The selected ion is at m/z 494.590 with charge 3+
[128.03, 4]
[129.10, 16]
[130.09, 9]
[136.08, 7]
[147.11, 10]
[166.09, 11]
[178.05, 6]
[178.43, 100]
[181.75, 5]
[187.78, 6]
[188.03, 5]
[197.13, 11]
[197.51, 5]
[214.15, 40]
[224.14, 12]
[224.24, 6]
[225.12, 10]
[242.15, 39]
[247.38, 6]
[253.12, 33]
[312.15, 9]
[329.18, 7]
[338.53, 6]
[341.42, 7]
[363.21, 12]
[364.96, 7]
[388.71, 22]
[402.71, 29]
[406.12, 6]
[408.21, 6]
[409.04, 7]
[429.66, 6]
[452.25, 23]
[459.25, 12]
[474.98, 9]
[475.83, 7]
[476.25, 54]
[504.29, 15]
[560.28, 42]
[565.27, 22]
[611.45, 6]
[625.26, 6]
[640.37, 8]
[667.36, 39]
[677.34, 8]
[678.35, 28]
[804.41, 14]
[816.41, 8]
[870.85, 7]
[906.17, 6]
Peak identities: 147.11: y1, 363.21: y3, 565.27: y5, 678.35: y6, 408.21: y7^2+, 504.29: b4, 667.36: b5, 804.41: b6, 402.71: b6^2+, 459.25: b7^2+, 560.28: b9^2+, 129.10: y1-18, 130.09: y1-17, 136.08: immonium Y
Plausible peptides:
* TRFVYHLSDLCK (very strong)
Modifications: none; Molecular formula: C67H104N18O18S; Matched intensity: 34%; Source protein: Immunoglobulin J chain (JCHAIN, P01591); Taxon: Homo sapiens; Measured neutral mass: 1480.748 Da; Residues the ladder does not order: T1-V4, S8-D9, L10-C11

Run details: The sample comes from Homo sapiens. Synovial fluid from rheumatoid arthritis patients was subjected to immunoprecipitation with monoclonal anti-citrullinated protein antibodies (E4, L2, and the non-citrulline-binding mutant E4m) to identify captured proteins. The sample: material: synovial fluid, immunoprecipitated; clinical group: rheumatoid arthritis. Proteins were cut into peptides with trypsin. The fragmentation method was HCD, and the measurements were made on Orbitrap Fusion Lumos.